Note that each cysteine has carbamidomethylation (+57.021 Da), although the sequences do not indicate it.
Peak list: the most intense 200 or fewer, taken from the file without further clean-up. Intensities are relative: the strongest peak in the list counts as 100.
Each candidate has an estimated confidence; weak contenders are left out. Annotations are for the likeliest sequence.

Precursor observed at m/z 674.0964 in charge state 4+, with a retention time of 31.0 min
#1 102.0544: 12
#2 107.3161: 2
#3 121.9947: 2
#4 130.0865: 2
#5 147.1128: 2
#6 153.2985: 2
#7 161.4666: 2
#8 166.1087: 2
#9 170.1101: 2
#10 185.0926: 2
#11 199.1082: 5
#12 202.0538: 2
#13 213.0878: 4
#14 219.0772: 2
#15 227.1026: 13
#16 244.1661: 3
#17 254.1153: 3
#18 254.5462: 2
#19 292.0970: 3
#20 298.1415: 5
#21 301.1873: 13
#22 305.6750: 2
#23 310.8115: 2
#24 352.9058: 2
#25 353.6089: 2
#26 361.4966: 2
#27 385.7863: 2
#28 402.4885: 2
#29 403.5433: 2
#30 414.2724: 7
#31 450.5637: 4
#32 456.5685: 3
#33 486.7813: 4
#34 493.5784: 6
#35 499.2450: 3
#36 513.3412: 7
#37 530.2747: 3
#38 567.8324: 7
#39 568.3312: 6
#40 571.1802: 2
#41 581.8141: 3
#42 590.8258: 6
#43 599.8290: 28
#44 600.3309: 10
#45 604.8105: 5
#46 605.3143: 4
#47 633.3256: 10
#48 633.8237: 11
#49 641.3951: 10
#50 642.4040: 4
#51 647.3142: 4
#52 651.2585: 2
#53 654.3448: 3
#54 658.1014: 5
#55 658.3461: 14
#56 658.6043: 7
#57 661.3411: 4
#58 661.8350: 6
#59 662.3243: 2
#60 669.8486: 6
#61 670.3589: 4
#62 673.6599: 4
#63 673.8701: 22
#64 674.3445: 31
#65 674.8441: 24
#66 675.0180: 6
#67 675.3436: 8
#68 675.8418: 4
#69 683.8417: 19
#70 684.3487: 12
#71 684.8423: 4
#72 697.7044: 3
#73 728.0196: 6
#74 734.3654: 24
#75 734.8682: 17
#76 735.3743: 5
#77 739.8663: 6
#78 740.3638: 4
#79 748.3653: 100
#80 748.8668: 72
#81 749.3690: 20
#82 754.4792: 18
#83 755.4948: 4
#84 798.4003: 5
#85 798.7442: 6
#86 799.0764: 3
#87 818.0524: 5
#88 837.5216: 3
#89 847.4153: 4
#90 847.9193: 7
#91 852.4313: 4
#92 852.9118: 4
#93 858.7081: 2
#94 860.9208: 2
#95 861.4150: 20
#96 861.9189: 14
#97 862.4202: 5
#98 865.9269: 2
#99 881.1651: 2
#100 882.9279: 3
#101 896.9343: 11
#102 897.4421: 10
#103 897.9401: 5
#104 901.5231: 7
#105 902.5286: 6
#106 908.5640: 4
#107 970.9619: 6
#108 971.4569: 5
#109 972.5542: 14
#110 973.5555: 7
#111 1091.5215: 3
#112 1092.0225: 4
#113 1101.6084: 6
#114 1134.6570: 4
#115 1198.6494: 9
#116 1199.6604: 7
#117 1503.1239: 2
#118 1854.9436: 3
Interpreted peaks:
m/z 147.1128: y1 +K
m/z 244.1661: y2 +P
m/z 301.1873: y3 +G
m/z 414.2724: y4 +L
m/z 513.3412: y5 +V
m/z 641.3951: y6 +Q
m/z 754.4792: y7 +L
m/z 901.5231: y8 +M(ox)
m/z 972.5542: y9 +A
m/z 486.7813: y9++
m/z 1101.6084: y10 +E
m/z 1198.6494: y11 +P
m/z 599.8290: y11++
m/z 604.8105: b11++
m/z 403.5433: b11+++
m/z 633.3256: b12++ +G
m/z 683.8417: b13++ +T
m/z 748.3653: b14++ +E
m/z 499.2450: b14+++
m/z 861.4150: b16++ +PE
m/z 896.9343: b17++ +A
m/z 798.4003: b22+++
m/z 130.0865: y1-NH3
m/z 837.5216: y8-CH4SO
m/z 1134.6570: y11-CH4SO
m/z 567.8324: y11-CH4SO++
m/z 590.8258: y11-H2O++
m/z 305.6750: b6-NH3++
m/z 658.1014: parent-CH4SO++++
m/z 669.8486: parent-NH3++++
m/z 199.1082: int EP-CO
m/z 227.1026: int EP
m/z 298.1415: int PEA
m/z 102.0544: imm E
m/z 568.3312: y11-CH4SO++ isotope
m/z 600.3309: y11++ isotope
m/z 605.3143: b11++ isotope
m/z 633.8237: b12++ isotope
m/z 642.4040: y6 isotope
m/z 658.3461: parent-CH4SO++++ isotope
m/z 684.3487: b13++ isotope
m/z 748.8668: b14++ isotope
m/z 749.3690: b14++ 2nd isotope
m/z 861.9189: b16++ isotope
m/z 862.4202: b16++ 2nd isotope
m/z 897.4421: b17++ isotope
m/z 897.9401: b17++ 2nd isotope
m/z 902.5286: y8 isotope
m/z 973.5555: y9 isotope
m/z 1199.6604: y11 isotope
Candidates, best first:
1. SGRARVHVSEEGTEPEAM(ox)LQVLGPK	near certain
Formula: C113H189N35O39S | Calculated monoisotopic mass: 2692.3603 Da | Mass error: -1.4 ppm | Intensity explained: 63% | Bond coverage: 14 of 24 | Source protein: Gelsolin (GSN, P06396) | Location: 253-277 | Precursor neutral mass: 2692.356 Da | Order taken from the database: S1-E11

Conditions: This sample is of Homo sapiens origin. Protein cleavage by trypsin. The data were collected using HCD fragmentation.